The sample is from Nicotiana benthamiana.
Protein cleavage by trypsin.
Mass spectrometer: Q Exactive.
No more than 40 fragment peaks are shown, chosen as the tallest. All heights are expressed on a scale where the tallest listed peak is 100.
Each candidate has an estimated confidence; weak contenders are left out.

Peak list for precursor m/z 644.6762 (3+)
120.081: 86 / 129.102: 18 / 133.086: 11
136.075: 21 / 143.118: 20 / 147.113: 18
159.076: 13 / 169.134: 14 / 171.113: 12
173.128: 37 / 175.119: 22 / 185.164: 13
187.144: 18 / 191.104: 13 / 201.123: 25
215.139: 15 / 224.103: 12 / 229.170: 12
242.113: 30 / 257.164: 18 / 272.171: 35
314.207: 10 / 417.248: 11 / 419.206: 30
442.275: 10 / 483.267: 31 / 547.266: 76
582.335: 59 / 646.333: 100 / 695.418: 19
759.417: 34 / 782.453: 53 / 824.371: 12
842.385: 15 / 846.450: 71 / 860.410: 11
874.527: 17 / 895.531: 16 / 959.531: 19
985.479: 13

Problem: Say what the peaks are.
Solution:
- 175.12: y1 +R
- 272.17: y2 +P
- 419.21: y3 +M[+15.9949]
- 547.27: y4 +Q
- 646.33: y5 +V
- 759.42: y6 +I
- 846.45: y7 +S
- 959.53: y8 +L
- 159.08: b2 +AS
- 483.27: y4-64
- 582.34: y5-64
- 695.42: y6-64
- 782.45: y7-64
- 895.53: y8-64
- 242.11: b3-18
- 842.39: b9-18
- 143.12: GL-28 internal
- 171.11: GL internal
- 173.13: SL-28 internal
- 187.14: TL-28 internal
- 201.12: SL internal
- 215.14: TL internal
- 314.21: SLL internal

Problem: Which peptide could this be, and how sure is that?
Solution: ASTLDGLDSLLSIVQM[+15.9949]PR (very high, 99%)

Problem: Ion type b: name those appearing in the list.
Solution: b2.

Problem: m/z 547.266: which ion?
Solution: m/z 547.266 = y4; the last 4 residues (QMPR), charge 1+.

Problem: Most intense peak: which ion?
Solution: Ion y5 is the peak at m/z 646.333: the last 5 residues (VQMPR), charge 1+.

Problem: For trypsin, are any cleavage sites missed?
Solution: Zero.